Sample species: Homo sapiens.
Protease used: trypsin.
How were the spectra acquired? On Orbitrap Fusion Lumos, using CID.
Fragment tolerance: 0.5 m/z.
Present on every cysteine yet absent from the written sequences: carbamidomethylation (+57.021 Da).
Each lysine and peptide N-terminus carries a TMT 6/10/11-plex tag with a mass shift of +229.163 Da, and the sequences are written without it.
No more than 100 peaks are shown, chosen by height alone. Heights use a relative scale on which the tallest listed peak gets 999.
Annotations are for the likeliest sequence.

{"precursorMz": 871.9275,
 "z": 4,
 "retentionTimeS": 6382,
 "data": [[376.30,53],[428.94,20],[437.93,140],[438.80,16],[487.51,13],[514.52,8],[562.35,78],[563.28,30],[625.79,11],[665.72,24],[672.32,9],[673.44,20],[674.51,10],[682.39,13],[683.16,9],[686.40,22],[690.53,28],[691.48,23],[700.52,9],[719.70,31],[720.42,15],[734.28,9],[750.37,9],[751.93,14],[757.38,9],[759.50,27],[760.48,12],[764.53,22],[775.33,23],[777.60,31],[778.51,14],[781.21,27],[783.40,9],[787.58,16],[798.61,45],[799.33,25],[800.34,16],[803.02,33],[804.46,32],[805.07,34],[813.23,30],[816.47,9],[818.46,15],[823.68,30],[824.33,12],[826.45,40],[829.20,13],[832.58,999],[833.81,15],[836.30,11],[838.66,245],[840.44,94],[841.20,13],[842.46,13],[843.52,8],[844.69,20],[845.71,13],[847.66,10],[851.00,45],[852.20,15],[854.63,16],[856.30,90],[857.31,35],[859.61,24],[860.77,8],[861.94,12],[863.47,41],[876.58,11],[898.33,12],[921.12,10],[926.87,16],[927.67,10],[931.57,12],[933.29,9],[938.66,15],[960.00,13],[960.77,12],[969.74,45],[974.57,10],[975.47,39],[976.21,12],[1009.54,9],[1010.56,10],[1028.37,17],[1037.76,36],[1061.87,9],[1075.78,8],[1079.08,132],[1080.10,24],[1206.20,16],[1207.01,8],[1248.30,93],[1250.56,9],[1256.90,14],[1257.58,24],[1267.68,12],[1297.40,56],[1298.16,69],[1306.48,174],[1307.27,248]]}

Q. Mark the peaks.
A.
mz,ion
376.30,y1
437.93,y5++
562.35,y2
563.28,y2 isotope
690.53,y3
759.50,y4-H2O
760.48,y4-H2O isotope
777.60,y4
778.51,y4 isotope
863.47,b6
1306.48,b21++

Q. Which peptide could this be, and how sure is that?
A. SCATVDSYHLYAYHEEPSATVPSQWK
Probability correct: 99%
Other contenders: none close

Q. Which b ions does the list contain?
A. b6 and b21.

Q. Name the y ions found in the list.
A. y1, y2, y3, y4 and y5.

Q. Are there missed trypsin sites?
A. No.